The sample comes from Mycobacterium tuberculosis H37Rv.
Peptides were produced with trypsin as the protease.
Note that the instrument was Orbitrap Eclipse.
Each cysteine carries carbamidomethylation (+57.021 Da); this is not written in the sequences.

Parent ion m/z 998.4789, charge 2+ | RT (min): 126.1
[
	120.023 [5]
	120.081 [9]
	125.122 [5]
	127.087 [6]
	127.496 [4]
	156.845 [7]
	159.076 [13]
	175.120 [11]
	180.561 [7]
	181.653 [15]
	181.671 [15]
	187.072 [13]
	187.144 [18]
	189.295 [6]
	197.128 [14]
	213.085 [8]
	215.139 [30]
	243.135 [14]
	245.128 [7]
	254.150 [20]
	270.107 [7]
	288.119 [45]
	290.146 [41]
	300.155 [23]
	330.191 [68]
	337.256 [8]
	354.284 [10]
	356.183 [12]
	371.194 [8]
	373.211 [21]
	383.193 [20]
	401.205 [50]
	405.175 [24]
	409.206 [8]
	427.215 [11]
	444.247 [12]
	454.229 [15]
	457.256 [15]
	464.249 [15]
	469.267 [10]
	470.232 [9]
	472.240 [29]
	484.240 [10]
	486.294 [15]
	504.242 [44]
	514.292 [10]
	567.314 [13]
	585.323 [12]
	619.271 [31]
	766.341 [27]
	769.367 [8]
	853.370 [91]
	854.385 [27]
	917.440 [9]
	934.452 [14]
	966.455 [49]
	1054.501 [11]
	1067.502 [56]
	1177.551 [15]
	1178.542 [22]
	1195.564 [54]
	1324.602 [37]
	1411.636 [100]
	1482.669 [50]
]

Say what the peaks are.
1411.636 (y12) | 853.370 (y7) | 1067.502 (y9) | 1195.564 (y10) | 401.205 (b4) | 1482.669 (y13) | 966.455 (y8) | 288.119 (int(TGE)) | 504.242 (y4) | 290.146 (y2) | 1324.602 (y11) | 619.271 (y5) | 215.139 (b2) | 472.240 (int(EQTL)) | 766.341 (y6) | 854.385 (y15-NH3(2+)) | 405.175 (y3) | 300.155 (int(GEL)) | 1178.542 (y10-NH3) | 373.211 (a4) | 254.150 (b3-H2O) | 383.193 (b4-H2O) | 187.144 (a2) | 1177.551 (y10-H2O) | 486.294 (a5) | 243.135 (int(EL)) | 197.128 (b2-H2O) | 187.072 (int(GE)) | 567.314 (b6-H2O) | 159.076 (int(TG)) | 585.323 (b6) | 514.292 (b5) | 120.081 (Imm-F) | 371.194 (int(GELA)) | 270.107 (int(TGE-H2O))

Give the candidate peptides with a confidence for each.
1. LTGELASEQTLSFDVDRD (prob. 0.99)

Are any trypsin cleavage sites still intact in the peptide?
The count is 1, after R17.

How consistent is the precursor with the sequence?
From the calculated m/z, 998.4789, an error of 0.0 ppm follows.

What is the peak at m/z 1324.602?
The ion at m/z 1324.602 is y11, corresponding to the last 11 residues (EQTLSFDVDRD), charge 1+.

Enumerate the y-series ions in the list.
y2, y3, y4, y5, y6, y7, y8, y9, y10, y11, y12 and y13.